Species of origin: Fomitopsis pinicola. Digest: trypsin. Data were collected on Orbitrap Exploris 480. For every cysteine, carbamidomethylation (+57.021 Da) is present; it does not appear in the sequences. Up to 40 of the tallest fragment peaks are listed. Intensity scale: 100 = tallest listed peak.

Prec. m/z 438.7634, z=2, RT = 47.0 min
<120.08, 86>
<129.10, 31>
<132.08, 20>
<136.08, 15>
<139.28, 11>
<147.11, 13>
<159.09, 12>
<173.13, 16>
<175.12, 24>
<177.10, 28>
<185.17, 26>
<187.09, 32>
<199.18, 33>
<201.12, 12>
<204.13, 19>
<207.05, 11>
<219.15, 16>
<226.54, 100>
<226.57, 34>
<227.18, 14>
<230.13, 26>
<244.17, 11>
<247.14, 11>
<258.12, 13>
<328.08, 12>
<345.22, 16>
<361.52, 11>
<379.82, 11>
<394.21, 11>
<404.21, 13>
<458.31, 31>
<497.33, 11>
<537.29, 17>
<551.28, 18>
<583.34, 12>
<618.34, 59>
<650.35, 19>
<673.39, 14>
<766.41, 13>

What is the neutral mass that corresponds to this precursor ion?
The calculation (m/z − 1.00728) × 2 returns 875.512 Da.

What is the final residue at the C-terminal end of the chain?
Lysine, i.e. K.

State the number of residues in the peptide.
8 residues long.

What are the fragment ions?
120.08 F immonium, 129.10 y1-H2O, 147.11 y1, 199.18 a2, 204.13 y2, 404.21 y4, 551.28 y5, 650.35 y6, 673.39 b6

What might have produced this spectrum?
ILVFAEGK
Estimated confidence: high

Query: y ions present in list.
y1, y2, y4, y5 and y6.